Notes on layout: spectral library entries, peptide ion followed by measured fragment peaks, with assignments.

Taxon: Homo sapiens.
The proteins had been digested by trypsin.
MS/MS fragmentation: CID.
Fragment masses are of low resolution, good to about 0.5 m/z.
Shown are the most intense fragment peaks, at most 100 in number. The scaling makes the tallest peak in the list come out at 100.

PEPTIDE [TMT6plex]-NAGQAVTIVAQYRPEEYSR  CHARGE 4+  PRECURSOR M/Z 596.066
300.76	4	?
336.46	19	?
371.92	2	?
376.31	16	?
377.38	3	?
385.96	18	?
401.23	1	?
415.32	3	b2
427.47	15	?
434.99	4	?
435.77	2	?
436.49	19	b7²⁺
456.39	1	?
466.72	1	?
468.72	4	?
469.36	2	?
470.24	4	?
472.27	5	b3
473.20	1	b3 iso1
475.37	5	?
483.38	4	?
484.15	49	?
489.43	12	?
490.43	2	?
491.37	2	?
493.08	12	?
504.54	5	?
519.21	3	?
520.22	2	?
527.88	5	?
528.69	4	?
533.09	1	?
535.00	18	?
538.25	13	y13³⁺
542.61	32	b9²⁺
547.19	2	?
547.96	2	?
550.62	21	?
552.45	2	?
556.16	2	?
557.11	2	?
562.90	2	?
565.18	4	?
571.34	11	y14³⁺
576.50	2	?
577.74	8	b10²⁺
578.55	10	?
579.92	2	?
580.64	1	?
584.75	7	?
587.42	11	?
588.82	2	?
590.61	3	?
600.25	4	b4
601.34	2	b4 iso1
614.52	23	y9²⁺
627.97	1	?
632.25	1	?
635.32	2	?
642.20	2	?
649.98	62	y10²⁺
656.74	3	?
657.71	1	?
665.64	3	?
671.31	21	b5
672.31	6	b5 iso1
675.36	2	?
683.31	2	y5
685.43	2	?
692.13	2	?
694.02	2	?
697.55	3	?
698.84	2	?
699.71	77	y11²⁺
706.34	20	?
719.30	4	?
722.31	2	?
723.36	3	?
724.23	3	?
732.34	3	?
754.45	3	?
756.26	32	y12²⁺
770.38	8	b6
771.55	2	b6 iso1
780.27	6	y6
781.36	4	y6 iso1
782.43	2	?
787.66	2	?
801.66	1	?
806.83	100	y13²⁺
819.50	2	?
821.54	2	?
847.00	3	?
853.44	4	?
854.47	1	?
856.27	13	y14²⁺
871.43	1	?
872.68	2	?
883.04	5	?
891.80	6	?
Confidence in the match: very high